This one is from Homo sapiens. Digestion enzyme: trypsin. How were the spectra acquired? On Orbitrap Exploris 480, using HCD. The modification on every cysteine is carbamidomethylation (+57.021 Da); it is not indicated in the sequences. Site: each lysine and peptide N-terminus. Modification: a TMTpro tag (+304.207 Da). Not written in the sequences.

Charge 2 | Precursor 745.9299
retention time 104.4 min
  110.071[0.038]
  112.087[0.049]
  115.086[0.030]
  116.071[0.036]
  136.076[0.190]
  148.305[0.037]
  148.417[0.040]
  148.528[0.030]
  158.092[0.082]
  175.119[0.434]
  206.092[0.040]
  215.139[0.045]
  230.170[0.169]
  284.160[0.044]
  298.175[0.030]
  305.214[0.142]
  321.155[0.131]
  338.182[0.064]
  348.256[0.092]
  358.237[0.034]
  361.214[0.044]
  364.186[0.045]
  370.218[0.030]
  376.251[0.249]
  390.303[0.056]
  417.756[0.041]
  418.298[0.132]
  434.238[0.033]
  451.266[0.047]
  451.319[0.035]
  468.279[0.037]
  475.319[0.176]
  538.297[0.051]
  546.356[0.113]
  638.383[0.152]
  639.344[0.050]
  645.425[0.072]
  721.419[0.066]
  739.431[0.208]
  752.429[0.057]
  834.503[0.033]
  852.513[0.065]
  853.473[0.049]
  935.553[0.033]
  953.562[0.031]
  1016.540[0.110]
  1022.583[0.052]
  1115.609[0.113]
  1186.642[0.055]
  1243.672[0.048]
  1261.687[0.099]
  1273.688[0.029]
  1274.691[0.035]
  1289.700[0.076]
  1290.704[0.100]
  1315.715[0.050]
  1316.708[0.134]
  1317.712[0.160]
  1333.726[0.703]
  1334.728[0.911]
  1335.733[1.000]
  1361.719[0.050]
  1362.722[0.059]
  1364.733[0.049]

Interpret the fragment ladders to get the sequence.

The 2+ precursor ion, m/z 745.9299, has neutral mass 1489.845 Da.

The y-ion series, read from the C-terminus, with a start of 19.018 (water plus a proton):
y1 175.119: +156.101 = R
y2 338.182: +163.063 = Y
y3 451.266: +113.084 = L/I
y4 538.297: +87.031 = S
y5 639.344: +101.047 = T
y6 752.429: +113.085 = L/I
y7 853.473: +101.044 = T
y8 1016.540: +163.067 = Y
y9 1115.609: +99.069 = V
Whole peptide (MH+) minus the last y ion: 375.24 = A with the terminal +304.21

b ladder, read from the N-terminal end, beginning with a proton (1.007):
b1 376.251: +375.244 = A with the terminal +304.21
b2 475.319: +99.068 = V
b3 638.383: +163.064 = Y
b4 739.431: +101.048 = T
b5 852.513: +113.082 = L/I
b6 953.562: +101.049 = T

With a calculated mass of 1489.847 Da, AVYTLTSLYR is the matched peptide. Caveat: nothing in these steps tells L from I.

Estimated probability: 99%
Peak annotations: 175.119 y1, 376.251 b1, 739.431 b4, 136.076 imm Y, 475.319 b2, 638.383 b3, 305.214 cleaved tag, 321.155 y2-NH3, 1115.609 y9, 1016.540 y8, 348.256 a1, 158.092 y1-NH3, 721.419 b4-H2O, 852.513 b5, 338.182 y2, 752.429 y6, 1022.583 b7-H2O, 538.297 y4, 639.344 y5, 112.087 imm R-NH3, 853.473 y7, 451.266 y3, 364.186 internal VYT, 834.503 b5-H2O, 935.553 b6-H2O, 434.238 y3-NH3, 953.562 b6